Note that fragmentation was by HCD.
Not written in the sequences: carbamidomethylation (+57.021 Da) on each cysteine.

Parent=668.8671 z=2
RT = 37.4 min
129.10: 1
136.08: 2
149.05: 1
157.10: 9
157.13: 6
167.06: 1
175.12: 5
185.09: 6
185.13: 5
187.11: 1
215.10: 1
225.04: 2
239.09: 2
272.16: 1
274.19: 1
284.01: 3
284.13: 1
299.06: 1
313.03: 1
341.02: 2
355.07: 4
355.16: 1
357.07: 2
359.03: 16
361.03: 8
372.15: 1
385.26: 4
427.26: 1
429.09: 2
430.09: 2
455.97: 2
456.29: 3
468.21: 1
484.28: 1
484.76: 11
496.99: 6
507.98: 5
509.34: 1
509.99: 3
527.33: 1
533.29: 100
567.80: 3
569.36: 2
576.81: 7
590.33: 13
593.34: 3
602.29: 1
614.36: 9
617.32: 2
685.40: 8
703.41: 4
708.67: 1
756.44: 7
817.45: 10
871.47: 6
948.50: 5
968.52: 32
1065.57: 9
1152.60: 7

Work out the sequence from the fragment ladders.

Neutral precursor mass: 1335.720 Da, from m/z 668.8671 at charge 2+.

Stepping through the y ions from the C-terminus, beginning from water plus a proton (19.018):
y1 175.12: +156.10 = R
y3 385.26: +210.14 = a mass that would fit L/I + P
y4 456.29: +71.03 = A
y5 527.33: +71.04 = A
y6 614.36: +87.03 = S
y7 685.40: +71.04 = A
y8 756.44: +71.04 = A
y9 871.47: +115.03 = D
y10 968.52: +97.05 = P
y11 1065.57: +97.05 = P
y12 1152.60: +87.03 = S
Step from the last y ion to MH+: 184.13 = a mass that would fit A + L/I

Starting from a proton (1.007), the b series reads from the N-terminus:
b2 185.13: +184.12 = a mass that would fit A + L/I
b3 272.16: +87.03 = S

Sequence with mass gaps: [184.12 Da]SPPDAASAA[210.14 Da]R.

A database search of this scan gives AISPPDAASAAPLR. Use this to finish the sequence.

184.12 Da is AI, whose residues add up to 184.121.
210.14 Da is PL, whose residues add up to 210.137.
Total: 1335.715 Da calculated, 1335.720 Da from the precursor.

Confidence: confident, 99%
Fragment ions:
157.10	internal SP-CO
157.13	a2
175.12	y1
185.09	internal SP
185.13	b2
272.16	b3
284.13	internal PDA
355.16	internal PDAA
385.26	y3
456.29	y4
484.76	y10²⁺
527.33	y5
533.29	y11²⁺
567.80	y12-H2O²⁺
576.81	y12²⁺
614.36	y6
685.40	y7
756.44	y8
871.47	y9
968.52	y10
1065.57	y11
1152.60	y12